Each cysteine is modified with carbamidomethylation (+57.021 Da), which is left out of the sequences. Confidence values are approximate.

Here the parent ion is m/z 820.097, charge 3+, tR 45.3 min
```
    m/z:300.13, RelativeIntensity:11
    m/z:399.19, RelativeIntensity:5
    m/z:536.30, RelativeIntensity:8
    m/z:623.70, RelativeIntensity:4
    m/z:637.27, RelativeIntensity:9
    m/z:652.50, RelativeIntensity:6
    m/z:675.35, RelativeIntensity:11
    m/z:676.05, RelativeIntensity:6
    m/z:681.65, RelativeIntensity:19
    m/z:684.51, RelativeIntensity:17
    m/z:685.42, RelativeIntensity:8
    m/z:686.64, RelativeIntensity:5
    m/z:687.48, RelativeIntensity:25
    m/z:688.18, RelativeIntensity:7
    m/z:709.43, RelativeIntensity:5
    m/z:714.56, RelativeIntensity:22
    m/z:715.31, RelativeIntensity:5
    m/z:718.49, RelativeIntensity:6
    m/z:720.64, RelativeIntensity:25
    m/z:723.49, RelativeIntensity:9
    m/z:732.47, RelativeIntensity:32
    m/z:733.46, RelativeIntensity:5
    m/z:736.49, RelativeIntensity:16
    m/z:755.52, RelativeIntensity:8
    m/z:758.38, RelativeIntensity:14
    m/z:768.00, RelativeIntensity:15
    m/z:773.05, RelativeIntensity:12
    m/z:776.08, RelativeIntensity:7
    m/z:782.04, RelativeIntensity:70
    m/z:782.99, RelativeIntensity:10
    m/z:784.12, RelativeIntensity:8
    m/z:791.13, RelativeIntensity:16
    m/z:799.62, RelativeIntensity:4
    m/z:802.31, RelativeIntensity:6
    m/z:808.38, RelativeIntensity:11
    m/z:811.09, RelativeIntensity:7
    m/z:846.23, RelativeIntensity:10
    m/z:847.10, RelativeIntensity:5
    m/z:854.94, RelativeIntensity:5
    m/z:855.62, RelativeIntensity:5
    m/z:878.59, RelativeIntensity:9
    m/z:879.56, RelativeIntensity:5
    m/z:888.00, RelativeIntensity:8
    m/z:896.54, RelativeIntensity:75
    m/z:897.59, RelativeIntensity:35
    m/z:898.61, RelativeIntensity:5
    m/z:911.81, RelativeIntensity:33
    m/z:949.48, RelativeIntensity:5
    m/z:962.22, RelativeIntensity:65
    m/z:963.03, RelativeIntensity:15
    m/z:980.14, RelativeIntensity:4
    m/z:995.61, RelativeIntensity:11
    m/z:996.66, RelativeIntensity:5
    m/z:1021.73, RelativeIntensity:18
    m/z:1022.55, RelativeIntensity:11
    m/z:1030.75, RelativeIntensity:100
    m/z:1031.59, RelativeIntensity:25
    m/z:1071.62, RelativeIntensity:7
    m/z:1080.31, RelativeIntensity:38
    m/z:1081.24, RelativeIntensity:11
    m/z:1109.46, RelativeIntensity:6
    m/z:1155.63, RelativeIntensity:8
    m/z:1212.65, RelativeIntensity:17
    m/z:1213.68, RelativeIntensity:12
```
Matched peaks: y6 = 684.51, y7 +D = 799.62, y8 +P = 896.54, y9 +V = 995.61, y10 +C = 1155.63, y11 +G = 1212.65, y12^2 +H = 675.35, y13^2 +C = 755.52, y14^2 +A = 791.13, y15^2 +Q = 854.94, y16^2 +L = 911.81, y17^2 +T = 962.22, y18^2 +H = 1030.75, y18^3 = 687.48, y19^2 +V = 1080.31, y19^3 = 720.64, y20^3 +I = 758.38, b3 +DAI = 300.13, b4 +V = 399.19, b5 +H = 536.30, b6 +T = 637.27, b9 +LQA = 949.48, b10 +C = 1109.46, b11^2 +H = 623.70, b12^2 +G = 652.50, b13^2 +C = 732.47, b16^2 +VPD = 888.00, b18^2 +LA = 980.14, y18-H2O^2 = 1021.73, b13-H2O^2 = 723.49, b14-H2O^2 = 773.05, b14^2 or y21^3 = 782.04, b8 or y8-H2O = 878.59, y6 iso1 = 685.42, y8 iso1 = 897.59, y9 iso1 = 996.66, y11 iso1 = 1213.68
Hits:
#1 DAIVHTLQACHGCVPDLALVLR (0.99)
Theoretical neutral mass: 2457.2621 Da
Neutral mass: 2457.269 Da
Order not shown by the fragments: D1-A2, L17-A18, L19-R22

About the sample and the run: Recorded for this sample: run type: standard; material: synthetic tryptic peptide pool. Measured on Orbitrap Fusion ETD (CID). Fragments were measured at unit resolution, so match them within 0.5 m/z. Origin: chemical peptide synthesis.